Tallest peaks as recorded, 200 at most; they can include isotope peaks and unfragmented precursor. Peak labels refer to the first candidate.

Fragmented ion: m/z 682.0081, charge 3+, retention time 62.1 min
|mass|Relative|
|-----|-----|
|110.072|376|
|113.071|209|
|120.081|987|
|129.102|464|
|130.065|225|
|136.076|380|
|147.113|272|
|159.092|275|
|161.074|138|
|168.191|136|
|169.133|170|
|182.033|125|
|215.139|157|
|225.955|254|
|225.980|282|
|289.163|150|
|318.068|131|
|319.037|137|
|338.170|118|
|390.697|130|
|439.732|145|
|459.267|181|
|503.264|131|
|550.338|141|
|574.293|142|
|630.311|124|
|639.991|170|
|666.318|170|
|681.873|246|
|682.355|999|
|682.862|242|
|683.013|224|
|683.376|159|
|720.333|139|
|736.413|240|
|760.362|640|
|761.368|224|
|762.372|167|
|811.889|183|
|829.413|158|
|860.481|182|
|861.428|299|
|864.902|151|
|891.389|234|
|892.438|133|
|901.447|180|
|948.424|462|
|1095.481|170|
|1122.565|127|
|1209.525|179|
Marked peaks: y3 at 289.163, y5 at 459.267, y6 at 574.293, y8 at 760.362, y9 at 891.389, y10 at 948.424, y11 at 1095.481, y12 at 1209.525, b5 at 550.338, b6 at 736.413, Imm-H at 110.072, Imm-F at 120.081, Imm-W at 159.092, y8 isotope at 761.368, y8 2nd isotope at 762.372
Peptide: LHSIVWVNFGMGEDGIGGR
ID confidence: 99%
Modifications: none
Molecular formula: C91H138N26O26S
Monoisotopic mass: 2042.9996 Da
Precursor error: +1.4 ppm
Explained intensity: 38%
Cleavages seen: 10 of 18
Neutral mass: 2043.002 Da

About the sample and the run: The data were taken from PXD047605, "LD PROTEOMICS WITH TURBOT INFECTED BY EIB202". Sample origin: Scophthalmus maximus. Sample details: material: liver lipid droplets; time: 48 hours post-injection; treatment: PBS injection (control). Digestion enzyme: trypsin. MS2 spectra: HCD, acquired on Q Exactive HF.